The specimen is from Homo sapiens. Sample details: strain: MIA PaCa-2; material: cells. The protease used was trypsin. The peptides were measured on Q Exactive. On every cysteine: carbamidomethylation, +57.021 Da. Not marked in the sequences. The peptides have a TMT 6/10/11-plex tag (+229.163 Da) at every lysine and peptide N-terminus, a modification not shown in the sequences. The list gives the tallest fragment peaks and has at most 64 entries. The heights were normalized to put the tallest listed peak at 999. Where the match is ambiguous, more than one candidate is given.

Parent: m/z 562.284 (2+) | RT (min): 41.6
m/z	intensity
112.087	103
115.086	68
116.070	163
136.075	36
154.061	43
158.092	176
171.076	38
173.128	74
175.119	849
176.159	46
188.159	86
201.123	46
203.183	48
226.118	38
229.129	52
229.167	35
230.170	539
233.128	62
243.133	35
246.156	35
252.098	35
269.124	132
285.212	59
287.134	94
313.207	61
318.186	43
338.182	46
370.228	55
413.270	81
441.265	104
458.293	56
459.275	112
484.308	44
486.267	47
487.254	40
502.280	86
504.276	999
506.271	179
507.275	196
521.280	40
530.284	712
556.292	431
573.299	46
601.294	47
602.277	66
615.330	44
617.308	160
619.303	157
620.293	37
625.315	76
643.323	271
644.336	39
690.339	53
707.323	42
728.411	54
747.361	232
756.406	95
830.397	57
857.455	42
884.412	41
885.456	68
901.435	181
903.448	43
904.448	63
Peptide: M(ox)GAN(deam)SLER
Assignment confidence: 99%
Other candidates: nothing close
PTMs: oxidation on M1 and deamidation on N4
Calculated monoisotopic mass: 1122.5542 Da
Matched intensity: 64%
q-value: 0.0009
Protein: Heterogeneous nuclear ribonucleoprotein M (HNRNPM, P52272)
Neutral mass: 1122.553 Da
Assignments: 112.087 imm(R-NH3), 158.092 y1-NH3+, 175.119 y1+, 230.170 cleaved tag, 287.134 y2-NH3+, 370.228 b2-CH4SO+, 441.265 b3-CH4SO+, 486.267 y4-H2O+, 487.254 b3-H2O+, 504.276 y4+, 530.284 p-CH4SO++, 556.292 b4-CH4SO+, 601.294 y5-H2O+, 602.277 b4-H2O+, 619.303 y5+, 620.293 b4+, 643.323 b5-CH4SO+, 690.339 y6+, 707.323 b5+, 747.361 y7+, 756.406 b6-CH4SO+, 885.456 b7-CH4SO+